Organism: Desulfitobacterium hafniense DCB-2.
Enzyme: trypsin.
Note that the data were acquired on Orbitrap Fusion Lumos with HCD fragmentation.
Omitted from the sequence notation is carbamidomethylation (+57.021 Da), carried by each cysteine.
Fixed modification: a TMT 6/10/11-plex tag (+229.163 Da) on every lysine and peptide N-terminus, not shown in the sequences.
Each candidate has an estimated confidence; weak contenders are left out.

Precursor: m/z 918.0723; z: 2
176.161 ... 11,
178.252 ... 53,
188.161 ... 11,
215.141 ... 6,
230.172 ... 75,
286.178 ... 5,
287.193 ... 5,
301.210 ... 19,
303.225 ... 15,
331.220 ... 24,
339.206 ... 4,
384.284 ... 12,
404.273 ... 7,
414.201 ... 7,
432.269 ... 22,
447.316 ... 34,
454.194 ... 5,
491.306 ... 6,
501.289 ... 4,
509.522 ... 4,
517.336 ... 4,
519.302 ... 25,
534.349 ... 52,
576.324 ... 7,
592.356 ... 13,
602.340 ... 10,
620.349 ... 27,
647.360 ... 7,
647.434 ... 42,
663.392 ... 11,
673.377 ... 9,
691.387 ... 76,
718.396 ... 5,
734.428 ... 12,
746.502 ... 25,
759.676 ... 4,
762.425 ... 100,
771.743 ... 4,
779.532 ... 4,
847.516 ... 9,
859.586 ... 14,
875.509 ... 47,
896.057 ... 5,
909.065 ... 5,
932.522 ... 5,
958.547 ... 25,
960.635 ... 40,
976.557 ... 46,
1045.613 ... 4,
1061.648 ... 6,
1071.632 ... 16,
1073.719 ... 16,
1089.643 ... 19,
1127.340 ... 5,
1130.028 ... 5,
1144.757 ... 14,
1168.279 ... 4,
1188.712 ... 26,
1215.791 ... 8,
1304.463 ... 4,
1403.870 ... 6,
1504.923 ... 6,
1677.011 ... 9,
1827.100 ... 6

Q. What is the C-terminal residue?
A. A, alanine.

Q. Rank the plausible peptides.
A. TTSTAAITLVLSKA [0.99]

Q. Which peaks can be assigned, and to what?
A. internal IT (215.141), cleaved tag (230.172), internal AIT (286.178), a1 (303.225), b1 (331.220), a2 (404.273), b2 (432.269), y2 (447.316), a3 (491.306), b3-H2O (501.289), b3 (519.302), y3 (534.349), a4 (592.356), b4-H2O (602.340), b4 (620.349), y4 (647.434), a5 (663.392), b5-H2O (673.377), b5 (691.387), a6 (734.428), y5 (746.502), b6 (762.425), a7 (847.516), y6 (859.586), b7 (875.509), p-H2O²⁺ (909.065), b8-H2O (958.547), y7 (960.635), b8 (976.557), a9 (1061.648), b9-H2O (1071.632), y8 (1073.719), b9 (1089.643), y9 (1144.757), b10 (1188.712), y10 (1215.791), y12 (1403.870), y13 (1504.923)

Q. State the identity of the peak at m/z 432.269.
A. For m/z 432.269, the assignment is b2: the first 2 residues (TT), charge 1+.

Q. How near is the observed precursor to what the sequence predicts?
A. m/z (calc) = 918.0663; error = +6.5 ppm.

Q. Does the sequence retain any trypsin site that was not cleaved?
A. Number missed: 1, directly after K13.

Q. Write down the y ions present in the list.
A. y2, y3, y4, y5, y6, y7, y8, y9, y10, y12 and y13.